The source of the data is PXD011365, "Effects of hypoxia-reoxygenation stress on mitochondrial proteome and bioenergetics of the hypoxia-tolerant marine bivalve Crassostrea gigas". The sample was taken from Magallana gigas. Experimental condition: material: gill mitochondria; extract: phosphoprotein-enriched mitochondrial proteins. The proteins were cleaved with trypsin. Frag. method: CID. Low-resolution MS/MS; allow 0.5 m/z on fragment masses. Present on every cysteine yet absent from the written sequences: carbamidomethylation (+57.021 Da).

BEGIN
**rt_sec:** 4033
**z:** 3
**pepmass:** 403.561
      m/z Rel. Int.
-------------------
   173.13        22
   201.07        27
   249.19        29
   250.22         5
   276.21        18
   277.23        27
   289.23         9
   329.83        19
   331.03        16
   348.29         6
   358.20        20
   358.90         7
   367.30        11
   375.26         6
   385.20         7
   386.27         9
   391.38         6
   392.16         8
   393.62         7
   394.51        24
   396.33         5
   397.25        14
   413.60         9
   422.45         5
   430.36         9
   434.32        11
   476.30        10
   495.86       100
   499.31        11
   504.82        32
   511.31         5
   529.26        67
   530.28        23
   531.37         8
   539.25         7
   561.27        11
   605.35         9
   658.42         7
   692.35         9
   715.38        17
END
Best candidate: SLFQPPPTPPK
Confidence in the match: 0.95
Lower-ranked matches: nothing close
Modified residues: none
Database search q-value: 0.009
Protein: Uncharacterized protein (CGI_10010434, K1QE43)
Position in protein: 31-41
Species: Magallana gigas
Identified fragments:
mz,ion
539.25,y5
367.30,y7++
504.82,y9++
561.27,y10++
201.07,b2
348.29,b3
476.30,b4
495.86,y9-H2O++
375.26,b7-H2O++
173.13,a2